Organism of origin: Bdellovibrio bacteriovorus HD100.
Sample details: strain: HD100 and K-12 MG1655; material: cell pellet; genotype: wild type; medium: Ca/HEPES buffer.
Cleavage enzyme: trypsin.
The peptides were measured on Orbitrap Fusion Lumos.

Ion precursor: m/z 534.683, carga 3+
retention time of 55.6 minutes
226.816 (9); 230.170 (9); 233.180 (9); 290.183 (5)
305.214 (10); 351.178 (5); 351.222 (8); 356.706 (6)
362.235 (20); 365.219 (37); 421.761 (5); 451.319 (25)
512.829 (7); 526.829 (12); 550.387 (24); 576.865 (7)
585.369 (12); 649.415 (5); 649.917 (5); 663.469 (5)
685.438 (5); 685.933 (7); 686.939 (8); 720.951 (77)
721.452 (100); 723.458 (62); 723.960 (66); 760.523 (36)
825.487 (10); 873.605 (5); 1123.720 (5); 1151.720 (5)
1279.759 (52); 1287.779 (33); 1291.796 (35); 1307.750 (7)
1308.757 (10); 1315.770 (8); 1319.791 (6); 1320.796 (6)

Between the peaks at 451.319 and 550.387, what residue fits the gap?
With a residue mass of 99.068, valine (V) matches the gap of 99.068.

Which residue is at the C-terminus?
Residue: lysine (K).

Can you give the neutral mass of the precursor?
The m/z less the proton mass (1.00728), all multiplied by 3, is 1601.027 Da.

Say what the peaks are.
451.32	y1
550.39	y2
663.47	y3
760.52	y4
873.61	y5
362.24	b1
365.22	b4 2+
421.76	b5 2+
526.83	b7 2+
1151.72	b8
356.71	b4-NH3 2+
825.49	b5-NH3
1123.72	a8
305.21	whole tag

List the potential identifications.
[TMTpro]-GPNRIPIVK[TMTpro]
How sure: 0.99
Also possible: none in contention

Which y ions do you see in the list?
y1, y2, y3, y4 and y5.

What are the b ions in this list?
b1, b4, b5, b7 and b8.

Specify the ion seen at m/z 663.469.
The signal at m/z 663.469 is annotated y3: the last 3 residues (IVK), charge 1+.

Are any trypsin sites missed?
The count is 1, after R4.